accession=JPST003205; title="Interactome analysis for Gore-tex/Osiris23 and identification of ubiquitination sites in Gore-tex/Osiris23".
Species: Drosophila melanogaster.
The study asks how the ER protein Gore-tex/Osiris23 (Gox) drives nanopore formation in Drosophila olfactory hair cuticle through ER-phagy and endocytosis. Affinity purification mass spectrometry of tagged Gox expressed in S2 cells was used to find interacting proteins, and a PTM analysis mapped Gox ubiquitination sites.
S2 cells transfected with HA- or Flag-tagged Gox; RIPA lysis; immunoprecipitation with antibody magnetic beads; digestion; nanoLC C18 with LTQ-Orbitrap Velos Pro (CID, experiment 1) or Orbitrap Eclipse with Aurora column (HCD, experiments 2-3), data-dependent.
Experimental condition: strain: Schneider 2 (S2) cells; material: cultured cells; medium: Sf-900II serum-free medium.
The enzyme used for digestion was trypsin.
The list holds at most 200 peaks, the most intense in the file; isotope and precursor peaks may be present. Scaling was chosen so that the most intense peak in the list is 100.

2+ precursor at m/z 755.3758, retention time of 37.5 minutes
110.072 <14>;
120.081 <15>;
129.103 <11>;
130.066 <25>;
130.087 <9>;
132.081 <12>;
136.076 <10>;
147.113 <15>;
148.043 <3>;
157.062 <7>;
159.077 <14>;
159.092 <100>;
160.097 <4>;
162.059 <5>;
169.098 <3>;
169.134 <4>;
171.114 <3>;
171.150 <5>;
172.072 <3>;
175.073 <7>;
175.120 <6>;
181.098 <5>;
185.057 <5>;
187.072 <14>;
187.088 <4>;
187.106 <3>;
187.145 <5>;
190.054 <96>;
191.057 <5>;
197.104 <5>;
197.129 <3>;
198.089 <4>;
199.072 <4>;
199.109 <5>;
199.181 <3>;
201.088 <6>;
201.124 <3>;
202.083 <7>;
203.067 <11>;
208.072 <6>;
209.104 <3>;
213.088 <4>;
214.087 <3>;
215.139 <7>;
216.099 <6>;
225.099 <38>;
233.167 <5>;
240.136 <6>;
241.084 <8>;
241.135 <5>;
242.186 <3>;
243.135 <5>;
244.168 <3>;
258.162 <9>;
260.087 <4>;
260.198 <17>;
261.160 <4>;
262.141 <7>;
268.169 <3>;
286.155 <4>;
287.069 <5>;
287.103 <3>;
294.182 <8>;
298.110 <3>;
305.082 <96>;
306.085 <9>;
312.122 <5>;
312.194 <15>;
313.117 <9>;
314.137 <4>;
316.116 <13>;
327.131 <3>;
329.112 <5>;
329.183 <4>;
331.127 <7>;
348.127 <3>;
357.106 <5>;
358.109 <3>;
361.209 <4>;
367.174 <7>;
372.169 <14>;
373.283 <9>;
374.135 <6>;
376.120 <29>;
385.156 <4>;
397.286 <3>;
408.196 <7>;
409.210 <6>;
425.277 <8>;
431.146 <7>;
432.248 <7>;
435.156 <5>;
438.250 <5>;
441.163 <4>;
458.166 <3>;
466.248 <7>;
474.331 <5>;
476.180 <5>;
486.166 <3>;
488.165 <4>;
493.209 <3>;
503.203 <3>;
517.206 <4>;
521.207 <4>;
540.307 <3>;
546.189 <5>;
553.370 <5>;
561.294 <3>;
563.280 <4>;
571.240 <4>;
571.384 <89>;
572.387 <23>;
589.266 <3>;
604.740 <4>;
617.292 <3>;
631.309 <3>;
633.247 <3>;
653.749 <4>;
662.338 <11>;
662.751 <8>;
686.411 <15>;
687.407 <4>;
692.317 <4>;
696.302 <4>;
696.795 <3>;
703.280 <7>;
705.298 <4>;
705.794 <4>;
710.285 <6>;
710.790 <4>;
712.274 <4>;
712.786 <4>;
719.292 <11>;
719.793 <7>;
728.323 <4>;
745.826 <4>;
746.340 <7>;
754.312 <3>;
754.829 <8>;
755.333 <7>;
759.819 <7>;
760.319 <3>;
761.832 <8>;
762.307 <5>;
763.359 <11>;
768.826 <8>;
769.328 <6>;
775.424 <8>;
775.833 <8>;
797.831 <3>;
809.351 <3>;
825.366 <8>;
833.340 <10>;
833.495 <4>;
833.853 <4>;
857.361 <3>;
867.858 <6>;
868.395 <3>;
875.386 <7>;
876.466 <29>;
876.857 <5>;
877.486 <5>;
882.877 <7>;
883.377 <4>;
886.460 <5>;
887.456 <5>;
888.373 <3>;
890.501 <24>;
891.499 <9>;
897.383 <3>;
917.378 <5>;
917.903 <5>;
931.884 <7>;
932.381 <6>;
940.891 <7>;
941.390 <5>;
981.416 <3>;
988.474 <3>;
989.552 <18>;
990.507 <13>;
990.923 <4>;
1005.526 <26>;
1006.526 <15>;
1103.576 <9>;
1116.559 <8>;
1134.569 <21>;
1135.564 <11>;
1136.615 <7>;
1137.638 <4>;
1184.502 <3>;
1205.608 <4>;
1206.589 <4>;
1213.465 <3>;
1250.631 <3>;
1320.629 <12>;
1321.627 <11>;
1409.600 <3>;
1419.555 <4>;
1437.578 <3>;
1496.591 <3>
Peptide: SDGNFLTLTEAVDK - probable
Calculated mass: 1508.7359 Da; Precursor mass error: +0.8 ppm; Share of listed intensity explained: 11%; Bond coverage: 12 of 13; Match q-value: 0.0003; Measured neutral mass: 1508.737 Da; Order not shown by the fragments: S1-D2
Peak assignments: y8 876.466; y9 989.552; immonium F 120.081; y1 147.113; y6 662.338; y1-H2O 129.103; b2 203.067; y1-NH3 130.087; y7 775.424; y2 262.141; y10 1136.615; y4 432.248; a2 175.073; b4 374.135; b2-H2O 185.057; b4-NH3 357.106; b3 260.087; y3 361.209; b5 521.207; a5 493.209; y5 561.294